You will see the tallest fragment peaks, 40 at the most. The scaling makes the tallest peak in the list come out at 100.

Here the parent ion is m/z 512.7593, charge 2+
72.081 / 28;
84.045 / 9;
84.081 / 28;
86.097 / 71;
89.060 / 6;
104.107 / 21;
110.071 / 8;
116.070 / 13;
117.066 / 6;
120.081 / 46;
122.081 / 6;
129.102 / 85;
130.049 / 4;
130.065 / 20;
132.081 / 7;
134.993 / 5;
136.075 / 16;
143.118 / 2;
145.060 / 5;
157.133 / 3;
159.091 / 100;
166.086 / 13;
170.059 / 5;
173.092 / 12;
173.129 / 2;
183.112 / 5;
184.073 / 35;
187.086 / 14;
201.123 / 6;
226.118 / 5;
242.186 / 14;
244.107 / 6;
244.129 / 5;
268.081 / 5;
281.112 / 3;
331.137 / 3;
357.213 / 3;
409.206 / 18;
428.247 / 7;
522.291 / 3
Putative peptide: SGWTALKDF
Est. probability: 0.80
Competing matches: anything else, probability 0.20
Identified fragments:
84.08 → K-NH3 immonium
86.10 → L/I immonium
117.07 → a2
120.08 → F immonium
145.06 → b2
159.09 → W immonium
166.09 → y1
173.09 → int. TA
242.19 → int. LK
244.11 → int. GW
244.13 → int. KD
281.11 → y2
331.14 → b3
357.21 → int. LKD
409.21 → y3
428.25 → int. ALKD
522.29 → y4

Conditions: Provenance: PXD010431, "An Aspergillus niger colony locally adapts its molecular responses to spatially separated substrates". This one is from Aspergillus niger. Conditions of this sample: extract: tryptic peptides. Enzymatic digestion was performed using trypsin. The mass spectrometer was Q Exactive.